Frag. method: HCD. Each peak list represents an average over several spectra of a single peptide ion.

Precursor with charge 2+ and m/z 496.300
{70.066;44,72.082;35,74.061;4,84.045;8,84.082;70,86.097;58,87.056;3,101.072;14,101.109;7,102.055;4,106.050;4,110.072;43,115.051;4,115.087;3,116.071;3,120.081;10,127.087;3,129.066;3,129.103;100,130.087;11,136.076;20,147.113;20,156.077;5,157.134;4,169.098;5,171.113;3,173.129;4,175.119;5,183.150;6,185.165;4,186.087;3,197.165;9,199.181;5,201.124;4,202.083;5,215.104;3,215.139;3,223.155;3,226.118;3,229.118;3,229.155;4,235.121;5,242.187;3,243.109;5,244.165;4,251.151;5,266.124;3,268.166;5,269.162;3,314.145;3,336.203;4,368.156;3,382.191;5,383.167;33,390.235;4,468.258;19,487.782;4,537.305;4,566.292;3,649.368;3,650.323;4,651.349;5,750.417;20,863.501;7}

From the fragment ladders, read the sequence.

The precursor sits at m/z 496.300 with charge 2+, so the neutral mass is 990.585 Da.

We read the y series from the C-terminus, starting from water plus a proton (19.018):
y1 147.113: +128.095 = K
y? 390.235: +243.122 = a gap, perhaps D + K, or R + S
y? 537.305: +147.070 = F
y? 651.349: +114.044 = N
y? 750.417: +99.068 = V
y? 863.501: +113.084 = L/I
Beyond the last y ion, up to the whole peptide (MH+): 128.09 = K

So far the sequence reads KLVNF(243.122 Da)K, with masses in place of the unread parts. Read L as L or I.

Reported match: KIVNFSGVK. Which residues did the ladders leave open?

Gap 243.122 -> SGV (243.122)
The peptide's calculated mass is 990.586 Da.

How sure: 99%
Marked peaks: 72.082 (imm V); 84.082 (imm K-17); 86.097 (imm L/I); 87.056 (imm N); 101.109 (a1); 120.081 (imm F); 129.103 (y1-18); 130.087 (y1-17); 147.113 (y1); 229.155 (y2-17); 242.187 (b2); 390.235 (y4); 537.305 (y5); 651.349 (y6); 750.417 (y7); 863.501 (y8)